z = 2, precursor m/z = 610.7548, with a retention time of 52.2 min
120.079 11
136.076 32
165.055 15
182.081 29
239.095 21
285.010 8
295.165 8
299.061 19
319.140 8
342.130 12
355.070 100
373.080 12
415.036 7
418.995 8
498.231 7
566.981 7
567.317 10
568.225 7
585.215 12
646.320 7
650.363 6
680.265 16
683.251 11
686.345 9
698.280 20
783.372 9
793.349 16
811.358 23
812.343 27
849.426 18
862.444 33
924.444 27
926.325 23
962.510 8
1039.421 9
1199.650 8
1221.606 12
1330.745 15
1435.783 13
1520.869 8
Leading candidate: DPEPEDENLY (confidence 0.99)
Mods: none
Mass error: +5.7 ppm
Share of listed intensity explained: 18%
Bonds covered: 5 of 9
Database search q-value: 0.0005
Neutral mass: 1219.495 Da
Order not shown by the fragments: D1-E3, P4-E5, E7-N8
Fragment annotation: y1 at 182.08 | y2 at 295.17 | b3 at 342.13 | b5 at 568.23 | b6 at 683.25 | b9 at 1039.42 | internal PEDEN at 585.22 | immonium Y at 136.08

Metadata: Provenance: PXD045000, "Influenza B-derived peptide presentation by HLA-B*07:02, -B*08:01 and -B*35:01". In terms of species, the sample is from Homo sapiens. Proteolytic digestion was not part of the sample preparation. What were the spectra measured on? Q Exactive.